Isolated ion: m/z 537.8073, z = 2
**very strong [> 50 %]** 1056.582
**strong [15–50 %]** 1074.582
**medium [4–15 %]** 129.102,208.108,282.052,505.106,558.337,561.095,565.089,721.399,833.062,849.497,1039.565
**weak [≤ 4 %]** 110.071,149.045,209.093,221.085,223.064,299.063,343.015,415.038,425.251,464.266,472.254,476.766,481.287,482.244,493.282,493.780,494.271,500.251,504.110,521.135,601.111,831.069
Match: QPKYPRKSA
Reliability: almost certain
Modified residues: none | Calculated monoisotopic mass: 1073.5982 Da | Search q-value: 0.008 | Protein: Large ribosomal subunit protein uL23 (RPL23A, P62750) | Residues: 57-65 | Protein's organism: Homo sapiens | Measured neutral mass: 1073.600 Da
Labelled peaks:
m/z 208.108: b2-H2O
m/z 209.093: b2-NH3
m/z 425.251: y7^2
m/z 493.282: b8^2
m/z 500.251: b4-NH3
m/z 558.337: y5
m/z 721.399: y6
m/z 849.497: y7

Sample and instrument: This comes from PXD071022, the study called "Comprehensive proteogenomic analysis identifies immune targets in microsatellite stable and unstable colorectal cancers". Biological source: Homo sapiens. Protease treatment was omitted before the peptides were measured. MS instrument: Orbitrap Ascend.